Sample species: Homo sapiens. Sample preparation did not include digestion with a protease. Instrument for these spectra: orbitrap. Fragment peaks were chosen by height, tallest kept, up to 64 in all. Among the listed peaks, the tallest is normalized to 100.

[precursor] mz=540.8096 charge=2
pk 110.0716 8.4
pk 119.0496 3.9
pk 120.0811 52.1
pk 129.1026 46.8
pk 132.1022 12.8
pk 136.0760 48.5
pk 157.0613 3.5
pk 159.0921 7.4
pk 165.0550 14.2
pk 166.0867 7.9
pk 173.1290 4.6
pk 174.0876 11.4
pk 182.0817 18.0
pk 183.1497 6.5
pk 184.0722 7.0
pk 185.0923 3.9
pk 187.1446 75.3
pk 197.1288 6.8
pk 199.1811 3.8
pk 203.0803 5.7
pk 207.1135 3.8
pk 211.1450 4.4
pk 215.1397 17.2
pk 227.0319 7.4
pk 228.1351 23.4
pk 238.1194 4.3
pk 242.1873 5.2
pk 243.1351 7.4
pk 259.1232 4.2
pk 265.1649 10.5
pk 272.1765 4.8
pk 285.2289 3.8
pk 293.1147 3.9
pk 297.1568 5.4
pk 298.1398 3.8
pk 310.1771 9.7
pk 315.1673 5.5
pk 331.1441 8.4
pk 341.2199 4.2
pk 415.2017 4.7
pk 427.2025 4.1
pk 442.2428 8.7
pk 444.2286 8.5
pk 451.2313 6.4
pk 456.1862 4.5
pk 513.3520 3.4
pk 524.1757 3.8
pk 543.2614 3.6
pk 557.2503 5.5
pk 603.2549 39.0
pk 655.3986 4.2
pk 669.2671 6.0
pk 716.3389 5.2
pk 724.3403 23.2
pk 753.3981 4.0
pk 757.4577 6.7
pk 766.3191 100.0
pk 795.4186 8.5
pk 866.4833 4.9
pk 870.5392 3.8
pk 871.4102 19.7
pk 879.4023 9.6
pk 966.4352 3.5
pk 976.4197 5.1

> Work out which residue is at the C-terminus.
Y (tyrosine).

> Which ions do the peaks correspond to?
182.0817 y1+
310.1771 y2+
753.3981 y6+
866.4833 y7+
215.1397 b2+
197.1288 b2-H2O+
187.1446 a2+
331.1441 int(NIC)
341.2199 int(IIN)
444.2286 int(INIC)
136.0760 imm(Y)

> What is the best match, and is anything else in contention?
TIINICLKY, probability 95%

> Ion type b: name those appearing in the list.
b2.